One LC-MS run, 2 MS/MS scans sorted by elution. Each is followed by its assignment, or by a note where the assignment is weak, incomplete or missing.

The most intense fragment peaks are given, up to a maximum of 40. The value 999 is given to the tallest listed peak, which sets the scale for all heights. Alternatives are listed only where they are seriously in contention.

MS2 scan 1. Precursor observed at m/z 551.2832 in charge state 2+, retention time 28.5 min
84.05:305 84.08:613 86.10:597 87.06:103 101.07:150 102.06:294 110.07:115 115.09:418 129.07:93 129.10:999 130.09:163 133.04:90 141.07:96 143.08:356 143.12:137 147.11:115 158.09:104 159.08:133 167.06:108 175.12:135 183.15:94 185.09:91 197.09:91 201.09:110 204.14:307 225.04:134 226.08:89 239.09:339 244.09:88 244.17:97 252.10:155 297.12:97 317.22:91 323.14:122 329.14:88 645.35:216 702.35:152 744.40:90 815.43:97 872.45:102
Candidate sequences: unassigned

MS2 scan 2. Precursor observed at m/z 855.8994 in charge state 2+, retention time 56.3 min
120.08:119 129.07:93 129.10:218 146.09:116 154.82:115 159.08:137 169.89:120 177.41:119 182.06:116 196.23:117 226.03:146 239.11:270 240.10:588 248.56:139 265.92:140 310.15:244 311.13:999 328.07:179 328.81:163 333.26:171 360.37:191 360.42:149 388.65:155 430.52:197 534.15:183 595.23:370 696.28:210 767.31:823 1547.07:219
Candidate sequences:
1. QQALADGFIATC(cam)C(cam)QK	60%
2. none of these	40%
Interpreted peaks: y_4 = 595.23 | y_5 = 696.28 | y_6 = 767.31 | y_1-H2O = 129.10 | b_2-H2O = 239.11 | b_2-NH3 = 240.10 | b_3-H2O = 310.15 | b_3-NH3 = 311.13 | imm. F = 120.08

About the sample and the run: Organism: Trypanosoma brucei. Parasites incubated 2 h in serum-free Creek's Minimal Medium; supernatant acetone-precipitated, short SDS-PAGE, in-gel trypsin digestion; nano-HPLC (Acclaim PepMap 50 cm) on Q Exactive, 90 min gradient, MASCOT search. Sample conditions: material: culture supernatant (released proteins); medium: Creek's Minimal Medium without serum; time: stumpy form; extract: acetone-precipitated protein, in-gel trypsin digest. The protein sample was treated with trypsin for digestion. Tandem mass spectra were obtained on Q Exactive.